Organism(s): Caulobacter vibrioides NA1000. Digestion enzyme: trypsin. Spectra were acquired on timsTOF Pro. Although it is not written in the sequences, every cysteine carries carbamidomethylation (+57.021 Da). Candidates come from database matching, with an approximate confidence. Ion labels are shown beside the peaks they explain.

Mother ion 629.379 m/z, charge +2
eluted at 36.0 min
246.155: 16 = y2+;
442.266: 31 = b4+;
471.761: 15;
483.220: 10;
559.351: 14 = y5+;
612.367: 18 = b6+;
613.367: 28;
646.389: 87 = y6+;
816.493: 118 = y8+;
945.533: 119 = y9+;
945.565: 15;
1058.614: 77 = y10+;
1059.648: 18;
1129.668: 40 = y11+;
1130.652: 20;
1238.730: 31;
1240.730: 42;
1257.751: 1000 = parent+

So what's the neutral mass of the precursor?
Result 1256.743 Da; calc: (m/z − 1.00728) × 2.

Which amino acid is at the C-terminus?
Arginine, i.e. R.

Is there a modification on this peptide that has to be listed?
No, nothing to report.

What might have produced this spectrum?
KALEGLSSLIAR
ID confidence: 0.99

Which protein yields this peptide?
ATP-dependent nuclease subunit B AddB (addB, A0A0H3CC48), residues 942 to 953.

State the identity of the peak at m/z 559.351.
Peak at m/z 559.351, assigned y5+: the last 5 residues (SLIAR), charge 1+.